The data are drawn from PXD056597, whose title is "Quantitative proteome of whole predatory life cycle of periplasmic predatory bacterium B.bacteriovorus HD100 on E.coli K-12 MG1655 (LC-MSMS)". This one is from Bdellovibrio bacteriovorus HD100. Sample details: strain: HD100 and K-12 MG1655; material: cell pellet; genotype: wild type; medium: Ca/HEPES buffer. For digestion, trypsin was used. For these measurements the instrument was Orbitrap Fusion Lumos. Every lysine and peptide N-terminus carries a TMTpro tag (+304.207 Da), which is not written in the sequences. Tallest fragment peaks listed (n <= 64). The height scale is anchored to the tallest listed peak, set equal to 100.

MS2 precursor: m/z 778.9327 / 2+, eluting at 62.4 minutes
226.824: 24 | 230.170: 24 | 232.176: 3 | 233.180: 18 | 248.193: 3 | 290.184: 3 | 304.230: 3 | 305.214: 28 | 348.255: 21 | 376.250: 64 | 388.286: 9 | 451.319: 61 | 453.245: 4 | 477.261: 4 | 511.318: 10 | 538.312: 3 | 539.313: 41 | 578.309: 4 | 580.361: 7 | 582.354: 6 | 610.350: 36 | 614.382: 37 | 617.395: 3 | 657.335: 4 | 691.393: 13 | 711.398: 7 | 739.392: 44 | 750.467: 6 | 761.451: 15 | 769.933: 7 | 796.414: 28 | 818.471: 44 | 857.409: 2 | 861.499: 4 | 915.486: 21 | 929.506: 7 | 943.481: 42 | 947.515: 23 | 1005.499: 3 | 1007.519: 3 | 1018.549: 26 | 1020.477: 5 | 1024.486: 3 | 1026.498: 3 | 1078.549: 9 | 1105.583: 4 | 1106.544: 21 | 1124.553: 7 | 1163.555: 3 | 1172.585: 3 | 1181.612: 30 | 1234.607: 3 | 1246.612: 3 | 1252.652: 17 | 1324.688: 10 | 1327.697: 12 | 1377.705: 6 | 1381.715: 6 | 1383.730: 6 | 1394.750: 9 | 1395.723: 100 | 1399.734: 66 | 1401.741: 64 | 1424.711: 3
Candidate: AYAEGFYK (very strong, 99%)
Modifications: only the fixed ones
Elemental formula: C62[13C]14H111N11[15N]4O19
Precursor error: -1.5 ppm
Intensity explained: 57%
Neutral mass: 1555.851 Da
Assigned peaks:
226.824: 24 "?" | 230.170: 24 "?" | 232.176: 3 "?" | 233.180: 18 "?" | 248.193: 3 "?" | 290.184: 3 "?" | 304.230: 3 "?" | 305.214: 28 "tag ion" | 348.255: 21 "a_1" | 376.250: 64 "b_1" | 388.286: 9 "?" | 451.319: 61 "y_1" | 453.245: 4 "?" | 477.261: 4 "?" | 511.318: 10 "a_2" | 538.312: 3 "?" | 539.313: 41 "b_2" | 578.309: 4 "?" | 580.361: 7 "?" | 582.354: 6 "a_3" | 610.350: 36 "b_3" | 614.382: 37 "y_2" | 617.395: 3 "?" | 657.335: 4 "?" | 691.393: 13 "?" | 711.398: 7 "a_4" | 739.392: 44 "b_4" | 750.467: 6 "?" | 761.451: 15 "y_3" | 769.933: 7 "precursor-H2O++" | 796.414: 28 "b_5" | 818.471: 44 "y_4" | 857.409: 2 "?" | 861.499: 4 "?" | 915.486: 21 "a_6" | 929.506: 7 "y_5-H2O" | 943.481: 42 "b_6" | 947.515: 23 "y_5" | 1005.499: 3 "?" | 1007.519: 3 "?" | 1018.549: 26 "y_6" | 1020.477: 5 "?" | 1024.486: 3 "?" | 1026.498: 3 "?" | 1078.549: 9 "a_7" | 1105.583: 4 "?" | 1106.544: 21 "b_7" | 1124.553: 7 "?" | 1163.555: 3 "?" | 1172.585: 3 "?" | 1181.612: 30 "y_7" | 1234.607: 3 "?" | 1246.612: 3 "?" | 1252.652: 17 "?" | 1324.688: 10 "?" | 1327.697: 12 "?" | 1377.705: 6 "?" | 1381.715: 6 "?" | 1383.730: 6 "?" | 1394.750: 9 "?" | 1395.723: 100 "?" | 1399.734: 66 "?" | 1401.741: 64 "?" | 1424.711: 3 "?"